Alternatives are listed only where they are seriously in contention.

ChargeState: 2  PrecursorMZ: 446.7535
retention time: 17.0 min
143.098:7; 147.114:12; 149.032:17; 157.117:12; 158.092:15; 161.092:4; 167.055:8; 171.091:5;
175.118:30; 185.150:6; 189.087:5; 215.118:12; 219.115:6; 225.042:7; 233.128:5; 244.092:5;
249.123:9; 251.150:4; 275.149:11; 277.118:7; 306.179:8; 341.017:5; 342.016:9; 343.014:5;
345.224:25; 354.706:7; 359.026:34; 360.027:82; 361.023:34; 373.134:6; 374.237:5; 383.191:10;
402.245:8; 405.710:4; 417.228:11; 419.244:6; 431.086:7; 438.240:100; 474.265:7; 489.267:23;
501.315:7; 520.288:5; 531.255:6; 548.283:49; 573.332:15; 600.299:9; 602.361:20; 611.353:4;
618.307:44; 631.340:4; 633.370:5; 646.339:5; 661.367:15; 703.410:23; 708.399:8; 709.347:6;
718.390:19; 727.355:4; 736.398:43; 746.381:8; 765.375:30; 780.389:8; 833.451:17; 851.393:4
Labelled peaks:
  175.118 y1 +R
  345.224 y3 +IG
  474.265 y4 +E
  573.332 y5 +V
  736.398 y6 +Y
  419.244 b3 +RYV
  548.283 b4 +E
  661.367 b5 +I
  718.390 b6 +G
  158.092 y1-NH3
  531.255 b4-NH3
  520.288 a4
  633.370 a5
  438.240 prec-NH3++
Best match: RYVEIGR (very strong, 99%)
Theoretical neutral mass: 891.4926 Da
Intensity explained: 36%
Backbone bonds with an ion: 6 of 6
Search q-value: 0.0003
Observed mass: 891.492 Da
Order not shown by the fragments: none

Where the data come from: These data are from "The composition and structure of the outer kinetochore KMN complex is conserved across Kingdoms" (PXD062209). organism=Arabidopsis thaliana. Affinity purification coupled to mass spectrometry in Arabidopsis cell suspension cultures was used to define the composition of the outer kinetochore KMN complex in plants. DSN1, CSM1 (N- and C-terminal GSrhino fusions) and KNL1 (N-terminal fusion) served as baits, each purified in triplicate. Interactors were filtered against a large control AP-MS dataset of non-related baits. Sample details: material: cell suspension culture; extract: GSrhino affinity purification, on-bead digest. The digesting enzyme was trypsin. The mass spectrometer was Q Exactive.